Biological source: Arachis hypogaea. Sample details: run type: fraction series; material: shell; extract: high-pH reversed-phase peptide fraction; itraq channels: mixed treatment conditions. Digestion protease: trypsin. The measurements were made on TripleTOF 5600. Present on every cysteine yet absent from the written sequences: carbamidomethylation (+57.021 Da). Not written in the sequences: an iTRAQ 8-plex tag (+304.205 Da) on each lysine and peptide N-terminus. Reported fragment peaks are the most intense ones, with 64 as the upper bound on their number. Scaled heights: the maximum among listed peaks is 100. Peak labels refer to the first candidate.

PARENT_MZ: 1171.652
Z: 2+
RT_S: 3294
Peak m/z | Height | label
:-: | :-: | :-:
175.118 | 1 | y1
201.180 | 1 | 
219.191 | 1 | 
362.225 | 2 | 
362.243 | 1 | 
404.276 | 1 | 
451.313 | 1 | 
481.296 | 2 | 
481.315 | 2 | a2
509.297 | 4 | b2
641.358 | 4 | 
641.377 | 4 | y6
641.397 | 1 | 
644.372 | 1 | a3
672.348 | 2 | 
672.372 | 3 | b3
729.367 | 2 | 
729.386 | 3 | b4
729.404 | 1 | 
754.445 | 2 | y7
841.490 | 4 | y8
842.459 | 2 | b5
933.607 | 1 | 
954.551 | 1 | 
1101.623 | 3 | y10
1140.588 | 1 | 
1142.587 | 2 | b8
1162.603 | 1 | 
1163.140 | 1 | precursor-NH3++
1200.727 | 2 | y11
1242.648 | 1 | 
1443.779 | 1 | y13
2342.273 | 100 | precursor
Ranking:
1) GFYGIGNEVFLSLPAQLGR: 99%
Matched intensity: 83% | Bonds covered: 11 of 18 | Source protein: L-lactate dehydrogenase (Ahy_A01g002839, A0A445ERK3) | Residues: 296-314 | Neutral mass: 2341.289 Da